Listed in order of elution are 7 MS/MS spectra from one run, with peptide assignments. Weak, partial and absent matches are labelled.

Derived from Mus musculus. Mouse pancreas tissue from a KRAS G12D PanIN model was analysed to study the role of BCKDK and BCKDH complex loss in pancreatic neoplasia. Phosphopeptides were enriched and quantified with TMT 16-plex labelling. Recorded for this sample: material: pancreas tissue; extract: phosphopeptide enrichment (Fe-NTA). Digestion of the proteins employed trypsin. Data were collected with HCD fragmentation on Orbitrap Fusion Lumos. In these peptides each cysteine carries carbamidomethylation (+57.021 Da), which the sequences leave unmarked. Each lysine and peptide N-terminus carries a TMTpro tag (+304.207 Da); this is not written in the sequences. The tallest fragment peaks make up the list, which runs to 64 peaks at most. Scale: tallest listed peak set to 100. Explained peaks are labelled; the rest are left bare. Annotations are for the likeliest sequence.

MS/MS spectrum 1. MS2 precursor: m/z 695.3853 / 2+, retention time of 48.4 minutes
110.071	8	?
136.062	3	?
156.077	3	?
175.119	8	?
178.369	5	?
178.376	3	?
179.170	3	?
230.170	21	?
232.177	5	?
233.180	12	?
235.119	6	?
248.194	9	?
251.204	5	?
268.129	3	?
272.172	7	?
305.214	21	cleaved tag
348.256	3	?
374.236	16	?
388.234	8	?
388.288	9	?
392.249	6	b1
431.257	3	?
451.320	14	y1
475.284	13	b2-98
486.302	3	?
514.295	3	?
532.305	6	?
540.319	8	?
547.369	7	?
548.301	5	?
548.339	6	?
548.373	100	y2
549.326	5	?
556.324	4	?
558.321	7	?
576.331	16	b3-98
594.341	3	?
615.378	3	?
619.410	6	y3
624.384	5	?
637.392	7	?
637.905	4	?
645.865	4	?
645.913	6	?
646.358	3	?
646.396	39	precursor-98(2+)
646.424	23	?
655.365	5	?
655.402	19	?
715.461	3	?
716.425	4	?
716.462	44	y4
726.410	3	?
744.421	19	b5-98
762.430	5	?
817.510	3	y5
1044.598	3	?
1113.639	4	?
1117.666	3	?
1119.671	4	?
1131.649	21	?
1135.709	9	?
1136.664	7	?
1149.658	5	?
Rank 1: ST(+79.97)TPAPK 0.60; S(+79.97)TTPAPK 0.35
Positional isomers that this scan does not fully resolve.
Species: Mus musculus

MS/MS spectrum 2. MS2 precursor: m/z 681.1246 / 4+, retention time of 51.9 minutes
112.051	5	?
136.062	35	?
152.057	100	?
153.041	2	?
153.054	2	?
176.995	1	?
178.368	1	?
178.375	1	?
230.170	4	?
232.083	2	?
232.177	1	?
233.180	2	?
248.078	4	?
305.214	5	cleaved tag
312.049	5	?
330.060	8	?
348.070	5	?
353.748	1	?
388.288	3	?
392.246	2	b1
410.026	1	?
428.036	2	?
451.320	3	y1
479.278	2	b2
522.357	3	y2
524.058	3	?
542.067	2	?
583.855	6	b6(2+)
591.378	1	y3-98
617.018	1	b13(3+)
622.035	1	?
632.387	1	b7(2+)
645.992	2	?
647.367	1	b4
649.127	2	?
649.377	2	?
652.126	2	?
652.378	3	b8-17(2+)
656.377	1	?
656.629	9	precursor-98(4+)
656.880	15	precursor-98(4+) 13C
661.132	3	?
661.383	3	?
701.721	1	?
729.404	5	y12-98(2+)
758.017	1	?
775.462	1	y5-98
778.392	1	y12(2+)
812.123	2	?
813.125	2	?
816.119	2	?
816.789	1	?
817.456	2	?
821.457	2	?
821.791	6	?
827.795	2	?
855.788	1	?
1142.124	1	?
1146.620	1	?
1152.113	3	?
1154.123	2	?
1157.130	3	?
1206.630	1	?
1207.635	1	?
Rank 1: SSPASKPGSTPSRPSS(+79.97)AK 0.35; SSPASKPGSTPSRPS(+79.97)SAK 0.15; SSPASKPGST(+79.97)PSRPSSAK 0.15; SSPASKPGSTPS(+79.97)RPSSAK 0.10; something unlisted 0.25
Positional isomers that this scan does not fully resolve.

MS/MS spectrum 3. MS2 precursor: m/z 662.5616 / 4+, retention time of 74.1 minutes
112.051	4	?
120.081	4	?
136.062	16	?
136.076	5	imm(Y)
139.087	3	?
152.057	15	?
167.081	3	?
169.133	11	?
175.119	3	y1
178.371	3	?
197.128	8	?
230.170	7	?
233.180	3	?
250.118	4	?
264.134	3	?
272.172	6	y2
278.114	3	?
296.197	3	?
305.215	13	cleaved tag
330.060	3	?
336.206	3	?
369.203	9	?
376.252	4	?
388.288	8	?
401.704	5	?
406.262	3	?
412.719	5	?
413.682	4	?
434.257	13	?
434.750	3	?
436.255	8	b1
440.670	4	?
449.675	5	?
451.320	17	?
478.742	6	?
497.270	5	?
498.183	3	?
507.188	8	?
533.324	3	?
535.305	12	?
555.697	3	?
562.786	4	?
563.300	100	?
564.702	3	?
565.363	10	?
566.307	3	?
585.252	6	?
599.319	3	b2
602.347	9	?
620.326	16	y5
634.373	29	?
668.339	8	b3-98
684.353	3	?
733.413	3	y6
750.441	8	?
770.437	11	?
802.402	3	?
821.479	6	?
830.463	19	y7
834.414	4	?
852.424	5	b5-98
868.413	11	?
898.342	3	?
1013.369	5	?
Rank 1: MYS(+79.97)PSPSDGPASQQPLPNHPR 0.65; MYSPS(+79.97)PSDGPASQQPLPNHPR 0.15; MYSPSPSDGPAS(+79.97)QQPLPNHPR 0.05; something unlisted 0.15
Positional isomers that this scan does not fully resolve.
Species: Mus musculus

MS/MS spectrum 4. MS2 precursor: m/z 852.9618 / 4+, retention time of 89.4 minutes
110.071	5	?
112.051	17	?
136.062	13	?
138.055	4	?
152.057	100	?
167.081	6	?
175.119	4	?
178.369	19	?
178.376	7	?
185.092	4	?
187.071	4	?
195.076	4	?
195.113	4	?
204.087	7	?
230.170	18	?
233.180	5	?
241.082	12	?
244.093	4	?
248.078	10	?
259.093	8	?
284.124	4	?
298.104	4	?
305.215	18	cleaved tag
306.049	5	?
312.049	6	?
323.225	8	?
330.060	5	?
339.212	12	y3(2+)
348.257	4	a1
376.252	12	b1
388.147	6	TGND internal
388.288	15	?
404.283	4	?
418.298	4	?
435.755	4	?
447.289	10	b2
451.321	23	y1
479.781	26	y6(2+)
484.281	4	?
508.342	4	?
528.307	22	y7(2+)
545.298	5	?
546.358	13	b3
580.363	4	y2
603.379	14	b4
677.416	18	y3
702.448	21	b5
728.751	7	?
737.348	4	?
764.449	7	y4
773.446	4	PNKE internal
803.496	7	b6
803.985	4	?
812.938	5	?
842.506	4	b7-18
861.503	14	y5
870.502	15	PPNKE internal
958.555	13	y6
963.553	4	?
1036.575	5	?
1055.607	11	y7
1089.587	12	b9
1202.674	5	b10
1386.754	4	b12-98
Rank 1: AAVGVTGNDITT(+79.97)PPNKEPPPSPEK 0.85; AAVGVTGNDIT(+79.97)TPPNKEPPPSPEK 0.15
Positional isomers that this scan does not fully resolve.
Intensity explained: 46%
Cleavages seen: 15 of 23
Species: Mus musculus
Order taken from the database: G7-D9, T11-E17

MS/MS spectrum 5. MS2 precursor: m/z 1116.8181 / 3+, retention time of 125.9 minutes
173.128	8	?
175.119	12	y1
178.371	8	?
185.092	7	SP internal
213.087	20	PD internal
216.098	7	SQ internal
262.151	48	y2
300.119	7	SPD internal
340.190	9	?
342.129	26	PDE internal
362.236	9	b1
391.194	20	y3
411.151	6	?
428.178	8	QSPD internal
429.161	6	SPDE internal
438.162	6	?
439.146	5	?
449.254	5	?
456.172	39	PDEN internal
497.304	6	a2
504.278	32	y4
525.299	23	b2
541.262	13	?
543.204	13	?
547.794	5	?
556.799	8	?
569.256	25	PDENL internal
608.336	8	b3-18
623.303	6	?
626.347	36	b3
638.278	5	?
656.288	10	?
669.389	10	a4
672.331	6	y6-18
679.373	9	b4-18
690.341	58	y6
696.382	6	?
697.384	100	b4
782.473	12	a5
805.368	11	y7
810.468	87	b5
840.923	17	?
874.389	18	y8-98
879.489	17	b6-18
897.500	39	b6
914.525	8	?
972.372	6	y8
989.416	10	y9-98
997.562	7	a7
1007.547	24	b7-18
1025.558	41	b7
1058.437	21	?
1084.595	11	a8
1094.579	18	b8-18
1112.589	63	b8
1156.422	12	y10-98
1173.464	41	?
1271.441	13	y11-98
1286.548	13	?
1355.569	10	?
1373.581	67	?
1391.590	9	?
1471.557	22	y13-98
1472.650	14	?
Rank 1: GYTALSQSPDENLVSLDS(+79.97)DS(+79.97)DGELESR 0.98
Intensity explained: 75%
Cleavages seen: 15 of 26
Species: Mus musculus
Order taken from the database: P9-D19, G22-E23

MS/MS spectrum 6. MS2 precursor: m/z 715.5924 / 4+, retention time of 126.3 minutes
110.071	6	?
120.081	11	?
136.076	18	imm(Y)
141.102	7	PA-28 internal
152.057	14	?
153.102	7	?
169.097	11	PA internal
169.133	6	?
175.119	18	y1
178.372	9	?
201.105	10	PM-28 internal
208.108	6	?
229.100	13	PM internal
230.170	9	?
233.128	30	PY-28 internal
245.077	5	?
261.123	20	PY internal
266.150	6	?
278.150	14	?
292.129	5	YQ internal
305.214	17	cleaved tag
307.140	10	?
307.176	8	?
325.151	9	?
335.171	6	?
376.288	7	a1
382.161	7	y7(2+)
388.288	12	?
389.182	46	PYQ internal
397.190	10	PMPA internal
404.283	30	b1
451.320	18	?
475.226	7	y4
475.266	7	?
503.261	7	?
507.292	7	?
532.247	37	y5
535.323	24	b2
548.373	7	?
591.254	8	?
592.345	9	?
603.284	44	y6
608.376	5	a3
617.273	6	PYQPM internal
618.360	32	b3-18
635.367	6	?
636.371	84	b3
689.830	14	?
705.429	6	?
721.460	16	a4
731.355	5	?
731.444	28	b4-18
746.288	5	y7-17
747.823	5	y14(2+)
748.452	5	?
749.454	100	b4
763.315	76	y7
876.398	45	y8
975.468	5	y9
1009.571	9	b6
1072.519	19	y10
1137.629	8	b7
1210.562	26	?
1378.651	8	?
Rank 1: VMTIPYQPMPASS(+79.97)PVICAGGQDR 0.80; VMTIPYQPMPAS(+79.97)SPVICAGGQDR 0.20
Positional isomers that this scan does not fully resolve.
Species: Mus musculus

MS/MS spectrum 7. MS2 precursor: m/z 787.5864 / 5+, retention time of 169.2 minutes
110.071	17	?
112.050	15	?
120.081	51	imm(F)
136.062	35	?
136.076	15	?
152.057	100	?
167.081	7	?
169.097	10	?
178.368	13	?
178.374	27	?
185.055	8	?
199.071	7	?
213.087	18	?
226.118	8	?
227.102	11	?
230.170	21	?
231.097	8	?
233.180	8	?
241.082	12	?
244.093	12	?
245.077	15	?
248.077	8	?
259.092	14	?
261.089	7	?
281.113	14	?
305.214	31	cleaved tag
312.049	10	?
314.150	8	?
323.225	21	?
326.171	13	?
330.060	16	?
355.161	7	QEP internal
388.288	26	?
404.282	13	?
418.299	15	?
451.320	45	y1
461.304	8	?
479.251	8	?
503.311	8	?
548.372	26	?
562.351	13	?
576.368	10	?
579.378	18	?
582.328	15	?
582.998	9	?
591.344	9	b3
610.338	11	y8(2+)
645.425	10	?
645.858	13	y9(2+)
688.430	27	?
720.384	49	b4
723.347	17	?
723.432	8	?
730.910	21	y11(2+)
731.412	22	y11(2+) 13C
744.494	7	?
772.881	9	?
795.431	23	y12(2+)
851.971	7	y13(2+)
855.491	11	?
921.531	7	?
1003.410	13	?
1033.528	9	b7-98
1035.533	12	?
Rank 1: ASQEPFS(+79.97)PAEDVMETDLLEGLAANQDRPSK 0.90
Intensity explained: 28%
Cleavages seen: 8 of 29
Order taken from the database: A1-Q3, P5-L17, G20-L21, A23-S29